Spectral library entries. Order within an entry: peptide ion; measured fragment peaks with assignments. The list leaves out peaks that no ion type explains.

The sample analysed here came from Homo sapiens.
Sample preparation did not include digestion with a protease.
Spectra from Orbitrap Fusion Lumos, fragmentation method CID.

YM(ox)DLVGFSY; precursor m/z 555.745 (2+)
638.285=1.00 [b5] 473.202=0.78 [y4] 842.376=0.61 [b7] 269.113=0.42 [y2]
182.081=0.29 [y1] 929.405=0.21 [b8] 572.270=0.15 [y5] 455.192=0.15 [y4-H2O]
251.102=0.03 [y2-H2O]
Certainty: firm

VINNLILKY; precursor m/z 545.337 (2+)
908.594=1.00 [b8] 877.513=0.94 [y7] 780.498=0.89 [b7] 763.472=0.84 [y6]
310.176=0.54 [y2] 182.081=0.50 [y1] 667.413=0.47 [b6] 454.800=0.36 [b8++]
423.260=0.33 [y3] 554.330=0.25 [b5] 650.385=0.24 [b6-NH3] 185.165=0.19 [a2]
213.160=0.12 [b2] 355.270=0.09 [internal ILK]
Certainty: firm

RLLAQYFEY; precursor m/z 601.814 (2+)
1021.549=1.00 [b8] 511.277=0.60 [b8++] 892.505=0.50 [b7] 582.372=0.32 [b5]
745.437=0.28 [b6] 293.113=0.26 [y2-H2O] 182.081=0.19 [y1] 621.255=0.18 [y4]
458.193=0.16 [y3] 749.321=0.12 [y5] 502.768=0.10 [b8-NH3++] 311.123=0.09 [y2]
446.756=0.09 [b7++] 277.118=0.09 [internal FE] 454.313=0.09 [b4] 383.277=0.07 [b3]
820.353=0.06 [y6] 440.181=0.03 [y3-H2O]
Certainty: firm